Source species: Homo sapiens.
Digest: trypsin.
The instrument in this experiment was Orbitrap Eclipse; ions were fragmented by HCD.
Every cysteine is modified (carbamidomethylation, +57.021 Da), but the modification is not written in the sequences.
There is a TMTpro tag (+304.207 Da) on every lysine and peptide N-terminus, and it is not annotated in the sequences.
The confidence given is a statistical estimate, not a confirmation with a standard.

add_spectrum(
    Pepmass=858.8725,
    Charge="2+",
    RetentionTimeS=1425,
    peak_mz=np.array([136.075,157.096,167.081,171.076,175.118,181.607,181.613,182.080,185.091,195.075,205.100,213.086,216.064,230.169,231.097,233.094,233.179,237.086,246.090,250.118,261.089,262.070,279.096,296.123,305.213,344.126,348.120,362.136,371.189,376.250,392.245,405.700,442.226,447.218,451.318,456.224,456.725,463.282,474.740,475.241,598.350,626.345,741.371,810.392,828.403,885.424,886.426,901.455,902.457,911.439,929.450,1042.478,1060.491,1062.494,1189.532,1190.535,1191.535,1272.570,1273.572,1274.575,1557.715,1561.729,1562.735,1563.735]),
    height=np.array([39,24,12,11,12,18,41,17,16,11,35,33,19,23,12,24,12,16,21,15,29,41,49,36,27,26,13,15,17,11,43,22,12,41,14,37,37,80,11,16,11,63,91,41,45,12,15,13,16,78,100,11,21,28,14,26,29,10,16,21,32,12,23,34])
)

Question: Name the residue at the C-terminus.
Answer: Tyrosine (Y)

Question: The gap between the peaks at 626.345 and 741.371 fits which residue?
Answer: Observed 115.026, residue mass 115.027, matched to aspartate (D).

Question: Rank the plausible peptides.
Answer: SAYDSTMETMNY
Estimated probability: 99%
Next best: n/a

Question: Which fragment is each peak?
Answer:
b6 929.450
b4 741.371
b2 463.282
b6-H2O 911.439
b3 626.345
y2-NH3 279.096
b5 828.403
b1 392.245
b5-H2O 810.392
Imm-Y 136.075
y2 296.123
TM-CO internal 205.100
ET-H2O internal 213.086
ME internal 261.089
tag ion 305.213
TME-H2O internal 344.126
TM internal 233.094
b7 1060.491
MN internal 246.090
b9-H2O M+2 1274.575
y1 182.080
b9-H2O M+1 1273.572
TME internal 362.136
b8 1189.532
a6 901.455
ET internal 231.097
b7-H2O 1042.478
a3 598.350
b9-H2O 1272.570